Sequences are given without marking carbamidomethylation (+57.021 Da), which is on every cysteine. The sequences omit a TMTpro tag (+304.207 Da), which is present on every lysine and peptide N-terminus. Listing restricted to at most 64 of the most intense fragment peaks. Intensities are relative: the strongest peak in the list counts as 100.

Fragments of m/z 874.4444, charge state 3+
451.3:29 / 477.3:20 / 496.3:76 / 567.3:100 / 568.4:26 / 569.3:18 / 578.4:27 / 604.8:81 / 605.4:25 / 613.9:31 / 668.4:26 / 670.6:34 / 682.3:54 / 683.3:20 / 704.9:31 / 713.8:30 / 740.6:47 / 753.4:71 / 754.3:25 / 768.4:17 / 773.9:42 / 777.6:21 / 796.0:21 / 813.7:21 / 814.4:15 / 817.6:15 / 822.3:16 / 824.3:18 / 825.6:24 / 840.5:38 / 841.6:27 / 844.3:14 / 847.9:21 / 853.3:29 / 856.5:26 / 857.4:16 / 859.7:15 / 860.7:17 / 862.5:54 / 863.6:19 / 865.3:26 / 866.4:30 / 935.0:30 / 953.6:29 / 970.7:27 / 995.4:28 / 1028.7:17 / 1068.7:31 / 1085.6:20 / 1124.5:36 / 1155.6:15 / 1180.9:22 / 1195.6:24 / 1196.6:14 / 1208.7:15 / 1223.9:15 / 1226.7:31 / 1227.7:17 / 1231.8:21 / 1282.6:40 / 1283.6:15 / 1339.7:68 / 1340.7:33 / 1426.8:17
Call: SLYGDLDSALSAEELADAPHSR - 99%
PTMs: only the fixed ones
Mass error: +6.6 ppm
Bonds covered: 16 of 21
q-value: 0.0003
Source protein: Microtubule cross-linking factor 2 (MTCL2, O94964)
Order not fixed by the main ion series: S1-Y3, G4-D5, P19-H20, S21-R22
Explained peaks: 496.3 y4; 567.3 y5; 682.3 y6; 753.4 y7; 866.4 y8; 995.4 y9; 1124.5 y10; 1195.6 y11; 1282.6 y12; 777.6 y15^2; 668.4 b3; 840.5 b5; 953.6 b6; 1068.7 b7; 1155.6 b8; 1226.7 b9; 1339.7 b10; 1426.8 b11; 935.0 b15^2; 970.7 b16^2; 1180.9 b20^2; 768.4 y15-18^2; 704.9 b11-18^2; 740.6 b12-18^2; 477.3 a2 or b6^2; 568.4 y5 iso1; 683.3 y6 iso1; 754.3 y7 iso1; 1196.6 y11 iso1; 1227.7 b9 iso1; 1283.6 y12 iso1; 1340.7 b10 iso1

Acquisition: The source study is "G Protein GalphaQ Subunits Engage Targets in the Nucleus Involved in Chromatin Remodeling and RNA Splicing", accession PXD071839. Biological source: Homo sapiens. Biotin labeling (500 µM, 1 h), streptavidin pulldown, on-bead trypsin digestion, TMT10plex labeling, high-pH reversed-phase fractionation into 8 fractions; nano-LC C18 on Orbitrap Fusion with multinotch SPS-MS3; Proteome Discoverer 2.4. Peptides were generated by digestion with trypsin. Precursors were fragmented using CID; instrument: Orbitrap Fusion. Fragment tolerance: 0.5 m/z.